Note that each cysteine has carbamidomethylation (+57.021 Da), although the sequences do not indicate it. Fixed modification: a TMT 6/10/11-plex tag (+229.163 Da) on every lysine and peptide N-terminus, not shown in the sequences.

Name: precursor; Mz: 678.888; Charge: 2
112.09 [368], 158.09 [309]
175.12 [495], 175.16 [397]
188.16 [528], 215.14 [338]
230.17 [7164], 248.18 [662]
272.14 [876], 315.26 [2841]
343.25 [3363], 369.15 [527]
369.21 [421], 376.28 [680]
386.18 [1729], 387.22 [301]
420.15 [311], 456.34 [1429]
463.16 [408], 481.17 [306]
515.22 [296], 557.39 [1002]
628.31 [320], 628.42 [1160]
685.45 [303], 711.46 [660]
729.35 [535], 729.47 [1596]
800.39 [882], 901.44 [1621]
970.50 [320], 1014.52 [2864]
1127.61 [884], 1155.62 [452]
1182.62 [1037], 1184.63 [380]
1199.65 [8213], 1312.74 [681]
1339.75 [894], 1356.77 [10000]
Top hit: ILTATIENN(-17.03)R
Certainty: weak, 40%
Other possibilities: ILTATIEN(-17.03)NR (very weak, 30%); another sequence or form (very weak, 30%)
Observed mass: 1355.761 Da
Fragment matches, assuming the first:
112.09 [368] [Imm-R-NH3], 158.09 [309] [y1-NH3]
175.12 [495] [y1], 175.16 [397] [?]
188.16 [528] [?], 215.14 [338] [?]
230.17 [7164] [tag ion], 248.18 [662] [?]
272.14 [876] [y2], 315.26 [2841] [a1]
343.25 [3363] [b1], 369.15 [527] [y3-NH3]
369.21 [421] [?], 376.28 [680] [?]
386.18 [1729] [y3], 387.22 [301] [internal-LTAT]
420.15 [311] [?], 456.34 [1429] [b2]
463.16 [408] [?], 481.17 [306] [?]
515.22 [296] [y4], 557.39 [1002] [b3]
628.31 [320] [y5], 628.42 [1160] [b4]
685.45 [303] [?], 711.46 [660] [b5-H2O]
729.35 [535] [y6], 729.47 [1596] [b5]
800.39 [882] [y7], 901.44 [1621] [y8]
970.50 [320] [?], 1014.52 [2864] [y9]
1127.61 [884] [?], 1155.62 [452] [?]
1182.62 [1037] [?], 1184.63 [380] [?]
1199.65 [8213] [?], 1312.74 [681] [?]
1339.75 [894] [?], 1356.77 [10000] [precursor]

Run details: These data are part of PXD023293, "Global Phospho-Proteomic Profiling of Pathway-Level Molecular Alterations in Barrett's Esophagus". Organism(s): Homo sapiens. Sample details: material: esophageal biopsy; multiplexed: Barrett's esophagus, paired adjacent normal and non-Barrett's control biopsies. The protease used was trypsin. The spectra were recorded on Q Exactive HF-X. Fragment m/z values are singly charged equivalents where a charge could be assigned, and as recorded otherwise.